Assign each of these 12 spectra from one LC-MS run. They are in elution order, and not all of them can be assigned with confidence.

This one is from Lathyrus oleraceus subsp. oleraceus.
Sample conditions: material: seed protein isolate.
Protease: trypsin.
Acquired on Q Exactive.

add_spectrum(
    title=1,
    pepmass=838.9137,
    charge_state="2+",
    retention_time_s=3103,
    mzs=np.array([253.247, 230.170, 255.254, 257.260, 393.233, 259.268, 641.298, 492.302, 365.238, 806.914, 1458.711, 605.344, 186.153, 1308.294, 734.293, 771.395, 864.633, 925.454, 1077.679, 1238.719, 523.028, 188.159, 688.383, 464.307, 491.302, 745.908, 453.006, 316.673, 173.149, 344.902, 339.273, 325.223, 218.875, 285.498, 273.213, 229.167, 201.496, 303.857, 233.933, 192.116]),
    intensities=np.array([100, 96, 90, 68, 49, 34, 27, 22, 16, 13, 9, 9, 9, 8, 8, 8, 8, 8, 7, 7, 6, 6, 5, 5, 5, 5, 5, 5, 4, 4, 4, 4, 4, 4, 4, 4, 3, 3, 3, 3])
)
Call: [+229.1629]-YVC[+45.9877]LGNM[+15.9949]NK[+229.1629]D, 0.90
From protein: Succinate-semialdehyde dehydrogenase (KIW84_010327, A0A9D4YJN2) | Position in protein: 566-575 | Protein's organism: Pisum sativum
Peak assignments:
491.302,y2
605.344,y3
393.233,b1
492.302,b2
641.298,b3
925.454,b6
688.383,y4-64
365.238,a1
464.307,a2
806.914,p-64^2+
230.170,whole tag

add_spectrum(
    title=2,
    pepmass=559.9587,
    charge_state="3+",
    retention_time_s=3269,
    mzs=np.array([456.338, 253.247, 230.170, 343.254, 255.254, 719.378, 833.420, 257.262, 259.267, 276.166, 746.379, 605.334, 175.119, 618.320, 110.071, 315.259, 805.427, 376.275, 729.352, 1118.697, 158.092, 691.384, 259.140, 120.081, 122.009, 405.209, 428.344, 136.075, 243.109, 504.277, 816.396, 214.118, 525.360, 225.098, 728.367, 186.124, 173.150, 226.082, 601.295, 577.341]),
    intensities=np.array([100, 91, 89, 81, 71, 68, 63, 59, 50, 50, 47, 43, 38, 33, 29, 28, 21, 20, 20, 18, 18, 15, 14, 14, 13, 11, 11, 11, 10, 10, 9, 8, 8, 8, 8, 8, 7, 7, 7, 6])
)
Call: [+229.1629]-LLC[+45.9877]NNVQNVETR, 0.90
From protein: UspA domain-containing protein (KIW84_064127, A0A9D4WD51) | Position in protein: 88-99 | Protein's organism: Pisum sativum
Peak assignments:
175.119,y1
276.166,y2
405.209,y3
504.277,y4
618.320,y5
746.379,y6
343.254,b1
456.338,b2
605.334,b3
719.378,b4
833.420,b5
158.092,y1-17
259.140,y2-17
601.295,y5-17
728.367,y6-18
729.352,y6-17
816.396,b5-17
315.259,a1
428.344,a2
577.341,a3
691.384,a4
805.427,a5
186.124,int. NV-28
214.118,int. NV
243.109,int. QN
230.170,whole tag

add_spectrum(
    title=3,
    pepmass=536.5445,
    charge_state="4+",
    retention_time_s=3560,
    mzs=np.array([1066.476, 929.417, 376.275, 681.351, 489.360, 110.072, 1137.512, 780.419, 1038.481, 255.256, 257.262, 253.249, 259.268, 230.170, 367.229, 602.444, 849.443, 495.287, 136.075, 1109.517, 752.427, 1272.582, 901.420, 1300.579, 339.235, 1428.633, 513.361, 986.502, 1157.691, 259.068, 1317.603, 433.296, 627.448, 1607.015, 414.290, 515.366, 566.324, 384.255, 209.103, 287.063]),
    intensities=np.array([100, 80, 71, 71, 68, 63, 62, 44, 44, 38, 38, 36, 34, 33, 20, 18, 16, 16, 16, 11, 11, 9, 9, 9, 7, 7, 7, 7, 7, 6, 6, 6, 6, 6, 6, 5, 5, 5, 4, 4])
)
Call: [+229.1629]-HQADVC[+45.9877]HAYQLLIK[+229.1629], 0.90
From protein: Legumain prodomain domain-containing protein (KIW84_042150, A0A9D4XBT9) | Position in protein: 63-76 | Protein's organism: Pisum sativum
Peak assignments:
376.275,y1
489.360,y2
602.444,y3
367.229,b1
495.287,b2
566.324,b3
681.351,b4
780.419,b5
929.417,b6
1066.476,b7
1137.512,b8
1300.579,b9
1428.633,b10
339.235,a1
752.427,a5
901.420,a6
1038.481,a7
1109.517,a8
1272.582,a9
209.103,int. HA
259.068,int. C[+45.9877]H-28
287.063,int. C[+45.9877]H
110.072,immonium H
136.075,immonium Y
230.170,whole tag

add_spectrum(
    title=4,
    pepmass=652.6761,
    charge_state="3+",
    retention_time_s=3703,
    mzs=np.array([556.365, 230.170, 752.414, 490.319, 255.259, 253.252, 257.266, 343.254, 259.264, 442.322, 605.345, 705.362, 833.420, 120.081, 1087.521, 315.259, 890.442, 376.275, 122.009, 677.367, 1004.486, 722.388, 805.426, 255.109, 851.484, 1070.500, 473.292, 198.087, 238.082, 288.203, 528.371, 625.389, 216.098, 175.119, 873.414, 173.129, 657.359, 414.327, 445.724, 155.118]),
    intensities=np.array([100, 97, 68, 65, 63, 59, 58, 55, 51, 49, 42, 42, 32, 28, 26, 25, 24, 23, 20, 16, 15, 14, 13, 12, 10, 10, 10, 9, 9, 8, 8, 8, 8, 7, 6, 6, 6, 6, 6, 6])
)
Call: [+229.1629]-IVNC[+45.9877]QGNTVFDNK[+229.1629], 0.90
Peak assignments:
376.275,y1
490.319,y2
605.345,y3
752.414,y4
851.484,y5
343.254,b1
442.322,b2
556.365,b3
705.362,b4
833.420,b5
890.442,b6
1004.486,b7
473.292,y2-17
873.414,b6-17
1087.521,b8-18
315.259,a1
414.327,a2
528.371,a3
677.367,a4
805.426,a5
198.087,int. NT-18
216.098,int. NT
120.081,immonium F
230.170,whole tag

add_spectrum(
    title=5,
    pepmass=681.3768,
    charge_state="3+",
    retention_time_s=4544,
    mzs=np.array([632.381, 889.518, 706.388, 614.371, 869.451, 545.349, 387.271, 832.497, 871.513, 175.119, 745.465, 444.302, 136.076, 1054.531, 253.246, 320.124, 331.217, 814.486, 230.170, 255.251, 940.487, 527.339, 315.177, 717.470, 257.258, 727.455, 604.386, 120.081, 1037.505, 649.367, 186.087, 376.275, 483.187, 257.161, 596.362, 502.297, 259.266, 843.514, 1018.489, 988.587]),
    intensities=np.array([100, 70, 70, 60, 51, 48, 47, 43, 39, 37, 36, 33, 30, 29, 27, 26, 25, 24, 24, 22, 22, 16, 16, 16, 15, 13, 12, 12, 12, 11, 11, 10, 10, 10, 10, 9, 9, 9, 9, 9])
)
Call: (tmt)-TLTSLSGVNAYGFDLVR, 0.99
Theoretical neutral mass: 2041.1047 Da | Error: +1.9 ppm
Peak assignments:
175.119,y1
387.271,y3
502.297,y4
649.367,y5
706.388,y6
869.451,y7
940.487,y8
1054.531,y9
331.217,b1
444.302,b2
545.349,b3
632.381,b4
745.465,b5
832.497,b6
889.518,b7
988.587,b8
257.161,y2-17
1037.505,y9-17
527.339,b3-18
614.371,b4-18
727.455,b5-18
814.486,b6-18
871.513,b7-18
604.386,a4
717.470,a5
186.087,int. NA
320.124,int. GFD
483.187,int. YGFD
120.081,immonium F
136.076,immonium Y
230.170,whole tag

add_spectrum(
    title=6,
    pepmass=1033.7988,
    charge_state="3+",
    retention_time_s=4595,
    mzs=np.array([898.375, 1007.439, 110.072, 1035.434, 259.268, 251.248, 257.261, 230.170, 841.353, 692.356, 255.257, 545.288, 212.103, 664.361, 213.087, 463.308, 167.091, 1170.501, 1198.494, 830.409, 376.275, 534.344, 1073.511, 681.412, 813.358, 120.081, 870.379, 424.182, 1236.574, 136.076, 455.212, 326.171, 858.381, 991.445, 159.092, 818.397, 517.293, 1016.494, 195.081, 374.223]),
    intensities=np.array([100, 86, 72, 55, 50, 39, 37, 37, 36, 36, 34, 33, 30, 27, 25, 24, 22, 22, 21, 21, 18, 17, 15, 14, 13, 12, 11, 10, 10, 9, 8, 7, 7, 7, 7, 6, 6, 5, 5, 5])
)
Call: [+229.1629]-GSGNFC[+45.9877]GHYPNPDIEYGWC[+45.9877]FASK[+229.1629], 0.90
Peak assignments:
376.275,y1
463.308,y2
534.344,y3
681.412,y4
830.409,y5
1016.494,y6
1073.511,y7
1236.574,y8
374.223,b2
545.288,b4
692.356,b5
841.353,b6
898.375,b7
1035.434,b8
1198.494,b9
517.293,a4
664.361,a5
813.358,a6
870.379,a7
1007.439,a8
1170.501,a9
212.103,int. PN
213.087,int. PD
326.171,int. PDI
424.182,int. PNPD
455.212,int. PDIE
110.072,immonium H
120.081,immonium F
136.076,immonium Y
159.092,immonium W
230.170,whole tag

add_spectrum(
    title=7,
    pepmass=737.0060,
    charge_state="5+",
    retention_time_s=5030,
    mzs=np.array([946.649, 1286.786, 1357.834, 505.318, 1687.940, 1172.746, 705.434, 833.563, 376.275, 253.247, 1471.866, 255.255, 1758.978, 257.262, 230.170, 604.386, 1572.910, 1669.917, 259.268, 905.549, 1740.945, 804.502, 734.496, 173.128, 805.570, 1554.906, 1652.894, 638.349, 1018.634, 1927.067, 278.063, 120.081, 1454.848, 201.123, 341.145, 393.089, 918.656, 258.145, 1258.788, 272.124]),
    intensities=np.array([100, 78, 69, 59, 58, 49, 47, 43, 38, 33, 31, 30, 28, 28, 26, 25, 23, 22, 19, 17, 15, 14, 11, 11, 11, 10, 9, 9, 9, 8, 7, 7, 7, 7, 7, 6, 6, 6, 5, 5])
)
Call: [+229.1629]-K[+229.1629]FVLPENANTDAVSAVC[+45.9877]QDGVLTVTVEK[+229.1629], 0.90
From protein: SHSP domain-containing protein (KIW84_060603, A0A9D4W3E6) | Position in protein: 116-143 | Protein's organism: Pisum sativum
Peak assignments:
376.275,y1
505.318,y2
604.386,y3
705.434,y4
804.502,y5
905.549,y6
1018.634,y7
734.496,b2
833.563,b3
946.649,b4
1172.746,b6
1286.786,b7
1357.834,b8
1471.866,b9
1572.910,b10
1687.940,b11
1758.978,b12
1454.848,b9-17
1554.906,b10-18
1669.917,b11-18
1927.067,b14-18
805.570,a3
918.656,a4
1258.788,a7
173.128,int. TV-28
201.123,int. TV
258.145,int. AVS
272.124,int. DGV
278.063,int. C[+45.9877]Q
341.145,int. PEN
393.089,int. C[+45.9877]QD
120.081,immonium F
230.170,whole tag

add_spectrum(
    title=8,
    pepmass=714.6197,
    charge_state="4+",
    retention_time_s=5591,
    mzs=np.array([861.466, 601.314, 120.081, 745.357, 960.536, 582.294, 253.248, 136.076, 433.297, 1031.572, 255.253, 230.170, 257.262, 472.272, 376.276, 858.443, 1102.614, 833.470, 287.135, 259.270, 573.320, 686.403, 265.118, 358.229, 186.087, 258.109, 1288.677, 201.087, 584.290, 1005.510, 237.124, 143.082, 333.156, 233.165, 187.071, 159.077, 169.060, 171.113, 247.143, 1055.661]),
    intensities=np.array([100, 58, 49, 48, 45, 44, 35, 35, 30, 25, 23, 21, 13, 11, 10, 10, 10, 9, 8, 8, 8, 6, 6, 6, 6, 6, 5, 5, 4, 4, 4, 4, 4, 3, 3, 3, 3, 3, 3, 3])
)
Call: [+229.1629]-QNELFVAAEGLYTGQFIYC[+45.9877]GK[+229.1629], 0.90
From protein: 60S ribosomal protein L8-3 (KIW84_033644, A0A9D4XWB9) | Position in protein: 72-92 | Protein's organism: Pisum sativum
Peak assignments:
376.276,y1
433.297,y2
582.294,y3
745.357,y4
858.443,y5
1005.510,y6
358.229,b1
472.272,b2
601.314,b3
861.466,b5
960.536,b6
1031.572,b7
1102.614,b8
1288.677,b10
584.290,b3-17
573.320,a3
833.470,a5
143.082,int. AA
159.077,int. TG
169.060,int. EG-18
171.113,int. VA
186.087,int. GQ
187.071,int. EG
201.087,int. AE
237.124,int. YT-28
247.143,int. FV
258.109,int. AEG
265.118,int. YT
287.135,int. TGQ
333.156,int. GQF
120.081,immonium F
136.076,immonium Y
230.170,whole tag

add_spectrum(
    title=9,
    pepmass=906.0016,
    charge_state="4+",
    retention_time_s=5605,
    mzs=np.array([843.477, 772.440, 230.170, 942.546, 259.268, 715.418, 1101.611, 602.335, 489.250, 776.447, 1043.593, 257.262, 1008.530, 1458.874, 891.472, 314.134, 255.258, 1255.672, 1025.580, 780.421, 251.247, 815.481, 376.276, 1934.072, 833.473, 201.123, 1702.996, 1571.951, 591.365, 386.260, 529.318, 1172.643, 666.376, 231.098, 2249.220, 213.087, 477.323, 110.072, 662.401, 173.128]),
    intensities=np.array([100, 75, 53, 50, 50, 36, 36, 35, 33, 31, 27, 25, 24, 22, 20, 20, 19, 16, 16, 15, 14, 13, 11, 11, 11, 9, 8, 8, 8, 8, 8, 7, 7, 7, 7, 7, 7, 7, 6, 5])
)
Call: (tmt)-GSDILGAVTETVSDIGSSMIK(tmt)PIDNANTK(tmt), 0.99
Theoretical neutral mass: 3619.9587 Da | Error: +5.1 ppm
Peak assignments:
376.276,y1
477.323,y2
591.365,y3
662.401,y4
776.447,y5
891.472,y6
1101.611,y8
1458.874,y9
1571.951,y10
1702.996,y11
1934.072,y14
2249.220,y17
489.250,b3
602.335,b4
715.418,b5
772.440,b6
843.477,b7
942.546,b8
1043.593,b9
1172.643,b10
1025.580,b9-18
1255.672,b11-18
815.481,a7
173.128,int. VT-28
201.123,int. VT
213.087,int. TE-18
231.098,int. TE
230.170,whole tag

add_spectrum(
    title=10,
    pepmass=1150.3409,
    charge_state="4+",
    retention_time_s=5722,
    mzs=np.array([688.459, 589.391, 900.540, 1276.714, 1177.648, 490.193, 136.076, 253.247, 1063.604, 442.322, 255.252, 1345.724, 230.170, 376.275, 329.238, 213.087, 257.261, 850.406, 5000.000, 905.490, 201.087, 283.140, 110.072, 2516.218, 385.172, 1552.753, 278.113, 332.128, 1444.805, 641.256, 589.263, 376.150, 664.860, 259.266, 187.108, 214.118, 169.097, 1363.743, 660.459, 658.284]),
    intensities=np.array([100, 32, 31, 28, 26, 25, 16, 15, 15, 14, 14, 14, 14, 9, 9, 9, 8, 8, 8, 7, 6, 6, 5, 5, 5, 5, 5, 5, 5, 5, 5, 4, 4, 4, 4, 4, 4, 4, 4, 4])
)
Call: (tmt)-VIFVPDYNVSVAEMLIPASELSQHISTAGMEASGTSNM(ox)K(tmt), 0.30; (tmt)-VIFVPDYNVSVAEMLIPASELSQHISTAGM(ox)EASGTSNMK(tmt), 0.30; (tmt)-VIFVPDYNVSVAEM(ox)LIPASELSQHISTAGMEASGTSNMK(tmt), 0.30
The site of the modification is ambiguous.
From protein: Alpha-1,4 glucan phosphorylase (KIW84_011729, A0A9D5BFS4) | Position in protein: 803-841 | Protein's organism: Pisum sativum
Peak assignments, taking the likeliest candidate:
376.275,y1
329.238,b1
442.322,b2
589.391,b3
688.459,b4
900.540,b6
1063.604,b7
1177.648,b8
1276.714,b9
1363.743,b10
905.490,y7-64
1552.753,y14-64
1345.724,b10-18
1444.805,b11-18
169.097,int. PA
187.108,int. VS
201.087,int. AE
213.087,int. PD
214.118,int. NV
278.113,int. YN
332.128,int. AEM
376.150,int. PDY
385.172,int. PASE
490.193,int. PDYN
589.263,int. PDYNV
110.072,immonium H
136.076,immonium Y
230.170,whole tag

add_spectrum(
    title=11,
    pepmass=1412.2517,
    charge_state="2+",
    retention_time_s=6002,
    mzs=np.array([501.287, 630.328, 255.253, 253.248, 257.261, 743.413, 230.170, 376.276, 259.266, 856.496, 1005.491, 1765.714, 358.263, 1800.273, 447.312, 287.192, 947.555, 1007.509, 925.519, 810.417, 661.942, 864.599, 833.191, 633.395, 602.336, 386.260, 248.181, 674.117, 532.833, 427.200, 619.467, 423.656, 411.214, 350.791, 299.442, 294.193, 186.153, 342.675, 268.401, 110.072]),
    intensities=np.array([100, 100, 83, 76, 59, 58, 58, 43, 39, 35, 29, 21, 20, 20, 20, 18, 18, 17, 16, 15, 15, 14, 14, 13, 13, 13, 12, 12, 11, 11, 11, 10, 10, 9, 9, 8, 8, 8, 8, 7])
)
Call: [+229.1629]-GVDEIIC[+45.9877]ISVNDPFVLNSWAK[+229.1629], 0.90
Peak assignments:
376.276,y1
447.312,y2
633.395,y3
947.555,y6
287.192,b1
386.260,b2
501.287,b3
630.328,b4
743.413,b5
856.496,b6
1005.491,b7
358.263,a2
602.336,a4
230.170,whole tag

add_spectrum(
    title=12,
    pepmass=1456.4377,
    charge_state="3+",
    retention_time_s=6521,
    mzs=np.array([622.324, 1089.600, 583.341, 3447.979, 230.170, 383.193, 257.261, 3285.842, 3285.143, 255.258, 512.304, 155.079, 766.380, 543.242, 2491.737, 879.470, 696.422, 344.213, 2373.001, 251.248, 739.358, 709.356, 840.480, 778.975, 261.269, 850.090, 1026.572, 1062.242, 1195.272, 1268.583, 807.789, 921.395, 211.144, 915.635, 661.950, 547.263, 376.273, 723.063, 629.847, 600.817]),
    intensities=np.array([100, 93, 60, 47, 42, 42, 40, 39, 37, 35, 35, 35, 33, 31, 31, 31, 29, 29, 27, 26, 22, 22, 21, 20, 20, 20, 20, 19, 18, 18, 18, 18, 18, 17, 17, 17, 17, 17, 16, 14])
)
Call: [+229.1629]-NPAALGSSVYFTAPGLDYIPTQTDLTIEIPILGSPC[+45.9877]K[+229.1629], 0.90
From protein: Uncharacterized protein (KIW84_051073, A0A9D5ADD6) | Position in protein: 73-109 | Protein's organism: Pisum sativum
Peak assignments:
376.273,y1
622.324,y3
709.356,y4
766.380,y5
879.470,y6
1089.600,y8
344.213,b1
512.304,b3
583.341,b4
696.422,b5
840.480,b7
1026.572,b9
211.144,int. IP
383.193,int. PGLD
543.242,int. PTQTD
230.170,whole tag